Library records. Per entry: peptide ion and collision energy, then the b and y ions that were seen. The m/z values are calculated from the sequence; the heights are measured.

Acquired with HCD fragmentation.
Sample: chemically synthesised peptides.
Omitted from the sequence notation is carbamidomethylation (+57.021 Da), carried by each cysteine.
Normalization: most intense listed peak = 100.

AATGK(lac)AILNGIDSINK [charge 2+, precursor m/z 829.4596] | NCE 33
143.08 (rel. 14) = b2
147.11 (rel. 31) = y1
244.13 (rel. 25) = b3
261.16 (rel. 47) = y2
301.15 (rel. 4) = b4
374.24 (rel. 14) = y3
461.27 (rel. 43) = y4
501.27 (rel. 30) = b5
572.30 (rel. 28) = b6
576.30 (rel. 38) = y5
685.39 (rel. 16) = b7
689.38 (rel. 6) = y6
746.40 (rel. 40) = y7
798.47 (rel. 7) = b8
860.45 (rel. 56) = y8
973.53 (rel. 100) = y9
1086.62 (rel. 61) = y10
1157.65 (rel. 87) = y11
1357.77 (rel. 9) = y12
1414.79 (rel. 12) = y13
1515.84 (rel. 4) = y14

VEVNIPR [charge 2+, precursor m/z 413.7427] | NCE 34
175.12 (rel. 15) = y1
229.12 (rel. 41) = b2
272.17 (rel. 35) = y2
328.19 (rel. 1) = b3
385.26 (rel. 10) = y3
499.30 (rel. 45) = y4
598.37 (rel. 100) = y5
727.41 (rel. 48) = y6

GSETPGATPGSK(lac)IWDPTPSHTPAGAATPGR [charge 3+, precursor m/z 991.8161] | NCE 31
145.06 (rel. 27) = b2
165.10 (rel. 1) = y3^2
175.12 (rel. 9) = y1
232.14 (rel. 2) = y2
274.10 (rel. 27) = b3
315.17 (rel. 1) = y7^2
329.19 (rel. 35) = y3
375.15 (rel. 48) = b4
399.22 (rel. 5) = y9^2
430.24 (rel. 5) = y4
449.74 (rel. 1) = y10^2
472.20 (rel. 5) = b5
501.28 (rel. 6) = y5
518.27 (rel. 4) = y11^2
529.23 (rel. 2) = b6
561.79 (rel. 1) = y12^2
572.32 (rel. 1) = y6
600.26 (rel. 16) = b7
610.31 (rel. 50) = y13^2
628.31 (rel. 2) = b13^2
629.34 (rel. 5) = y7
660.84 (rel. 4) = y14^2
701.31 (rel. 29) = b8
709.36 (rel. 62) = y15^2
766.88 (rel. 16) = y16^2
797.43 (rel. 89) = y9
798.36 (rel. 1) = b9
827.39 (rel. 1) = b16^2
859.92 (rel. 8) = y17^2
898.47 (rel. 27) = y10
916.46 (rel. 3) = y18^2
969.96 (rel. 1) = b19^2
1016.52 (rel. 6) = y19^2
1035.53 (rel. 8) = y11
1060.03 (rel. 6) = y20^2
1088.54 (rel. 10) = y21^2
1122.57 (rel. 4) = y12
1137.07 (rel. 100) = y22^2
1137.54 (rel. 1) = b22^2
1142.53 (rel. 2) = b12
1187.59 (rel. 18) = y23^2
1219.62 (rel. 28) = y13
1223.11 (rel. 1) = y24^2
1251.62 (rel. 12) = y25^2
1255.62 (rel. 1) = b13
1300.15 (rel. 43) = y26^2
1320.67 (rel. 1) = y14
1417.72 (rel. 59) = y15
1441.70 (rel. 1) = b14
1458.71 (rel. 1) = y29^2
1532.75 (rel. 10) = y16
1556.72 (rel. 2) = b15
1718.82 (rel. 9) = y17
1831.91 (rel. 1) = y18

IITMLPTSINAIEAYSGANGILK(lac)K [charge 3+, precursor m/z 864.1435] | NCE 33
147.11 (rel. 57) = y1
227.18 (rel. 81) = b2
328.22 (rel. 77) = b3
347.23 (rel. 93) = y2
459.26 (rel. 90) = b4
460.31 (rel. 82) = y3
480.28 (rel. 20) = y9^2
572.35 (rel. 47) = b5
815.50 (rel. 29) = y7
872.52 (rel. 79) = y8
959.55 (rel. 100) = y9
1122.62 (rel. 44) = y10
1193.65 (rel. 50) = y11
1322.70 (rel. 80) = y12

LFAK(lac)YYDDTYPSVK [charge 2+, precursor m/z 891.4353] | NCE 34
147.11 (rel. 10) = y1
246.18 (rel. 7) = y2
261.16 (rel. 38) = b2
332.20 (rel. 7) = b3
333.21 (rel. 8) = y3
430.27 (rel. 100) = y4
532.31 (rel. 6) = b4
593.33 (rel. 13) = y5
694.38 (rel. 12) = y6
695.38 (rel. 7) = b5
809.40 (rel. 11) = y7
858.44 (rel. 1) = b6
924.43 (rel. 16) = y8
1087.49 (rel. 33) = y9
1088.49 (rel. 23) = b8
1250.56 (rel. 36) = y10
1450.67 (rel. 6) = y11
1521.71 (rel. 7) = y12

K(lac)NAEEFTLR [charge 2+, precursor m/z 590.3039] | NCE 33
175.12 (rel. 34) = y1
288.20 (rel. 14) = y2
315.17 (rel. 35) = b2
386.20 (rel. 22) = b3
389.25 (rel. 12) = y3
536.32 (rel. 28) = y4
665.36 (rel. 39) = y5
794.40 (rel. 43) = y6
865.44 (rel. 100) = y7
979.48 (rel. 68) = y8